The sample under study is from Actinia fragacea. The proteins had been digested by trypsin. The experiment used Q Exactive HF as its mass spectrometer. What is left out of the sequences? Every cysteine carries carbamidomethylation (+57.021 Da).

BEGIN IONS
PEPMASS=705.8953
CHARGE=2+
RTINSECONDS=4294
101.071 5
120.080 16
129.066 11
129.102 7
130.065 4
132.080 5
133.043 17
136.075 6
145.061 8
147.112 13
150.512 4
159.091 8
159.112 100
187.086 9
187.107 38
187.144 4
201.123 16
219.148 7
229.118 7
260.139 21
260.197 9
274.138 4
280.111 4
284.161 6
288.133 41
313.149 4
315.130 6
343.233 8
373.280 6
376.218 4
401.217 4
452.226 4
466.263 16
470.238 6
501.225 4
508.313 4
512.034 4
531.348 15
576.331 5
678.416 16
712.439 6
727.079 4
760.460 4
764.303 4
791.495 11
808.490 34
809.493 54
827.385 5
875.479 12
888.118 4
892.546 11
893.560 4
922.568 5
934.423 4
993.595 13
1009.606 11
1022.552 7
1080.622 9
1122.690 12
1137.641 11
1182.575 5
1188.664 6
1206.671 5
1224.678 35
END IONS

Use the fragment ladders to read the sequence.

The uncharged mass of the precursor at m/z 705.8953 (2+) is 1409.776 Da.

Series: y; read from: C-terminus; start: water plus a proton (19.018):
y1 147.112: +128.094 = K
y2 260.197: +113.085 = L/I
y3 373.280: +113.083 = L/I
y5 531.348: +158.068 = tentatively A + S, or G + T, order unknown
y6 678.416: +147.068 = F
y7 791.495: +113.079 = L/I
y8 892.546: +101.051 = T
y9 993.595: +101.049 = T
y10 1080.622: +87.027 = S
y11 1137.641: +57.019 = G
y12 1224.678: +87.037 = S
Last y ion to whole peptide (MH+): 186.11 = tentatively S + V, order unknown

Starting from a proton (1.007), the b series reads from the N-terminus:
b2 187.107: +186.100 = tentatively S + V, order unknown
b3 274.138: +87.031 = S

Result: [186.100 Da]SGSTTLF[158.068 Da]LLK, incomplete where a mass is shown. Each L may be isoleucine.

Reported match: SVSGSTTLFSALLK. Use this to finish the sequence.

186.100 = SV (calculated 186.100)
158.068 = SA (calculated 158.069)
Whole peptide: calculated 1409.777 Da, measured 1409.776.

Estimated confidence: 0.99
Fragment annotation:
m/z 120.080: imm(F)
m/z 129.102: y1-H2O
m/z 145.061: int SG
m/z 147.112: y1
m/z 159.112: a2
m/z 187.107: b2
m/z 260.197: y2
m/z 274.138: b3
m/z 313.149: b4-H2O
m/z 373.280: y3
m/z 501.225: b6-H2O
m/z 531.348: y5
m/z 678.416: y6
m/z 791.495: y7
m/z 892.546: y8
m/z 993.595: y9
m/z 1080.622: y10
m/z 1137.641: y11
m/z 1206.671: y12-H2O
m/z 1224.678: y12
Further peaks fit a co-eluting peptide: DLCFDALSLAGTK (2+, m/z 705.85): b2 229.118, y4 376.218, y6 576.331, y9 875.479, y10 1022.552, y11 1182.575